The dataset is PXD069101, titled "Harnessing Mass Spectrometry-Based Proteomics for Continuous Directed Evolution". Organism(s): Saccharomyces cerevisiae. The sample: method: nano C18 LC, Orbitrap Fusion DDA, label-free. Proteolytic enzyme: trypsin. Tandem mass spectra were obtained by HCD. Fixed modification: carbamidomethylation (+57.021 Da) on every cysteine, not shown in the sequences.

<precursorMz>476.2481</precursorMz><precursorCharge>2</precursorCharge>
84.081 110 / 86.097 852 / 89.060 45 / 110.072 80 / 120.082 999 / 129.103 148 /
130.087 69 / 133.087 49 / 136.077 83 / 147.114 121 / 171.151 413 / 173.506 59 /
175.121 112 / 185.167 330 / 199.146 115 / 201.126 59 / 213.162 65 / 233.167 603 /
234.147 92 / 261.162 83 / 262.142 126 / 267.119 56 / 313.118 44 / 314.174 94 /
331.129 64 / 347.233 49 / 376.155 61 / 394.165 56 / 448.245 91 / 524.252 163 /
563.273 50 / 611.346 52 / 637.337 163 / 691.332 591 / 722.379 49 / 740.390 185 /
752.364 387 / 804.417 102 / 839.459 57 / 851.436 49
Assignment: FLGADSVDK 99%
PTMs: none; Formula: C42H66N10O15; Precursor mass error: +11.3 ppm; Share of listed intensity explained: 57%; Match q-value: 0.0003; Order not fixed by the main ion series: G3-A4, S6-V7
Fragment assignments:
84.08 → imm. K-NH3
86.10 → imm. L/I
120.08 → imm. F
129.10 → y(1)-H2O
130.09 → y(1)-NH3
147.11 → y(1)
233.17 → a(2)
261.16 → b(2)
262.14 → y(2)
331.13 → int GADS
448.25 → y(4)
563.27 → y(5)
691.33 → y(7)
804.42 → y(8)
Probable second peptide in the scan: LVETYISK (2+, m/z 476.78): b(2) 213.16, y(2) 234.15, y(3) 347.23, y(5) 611.35, y(6) 740.39, y(7) 839.46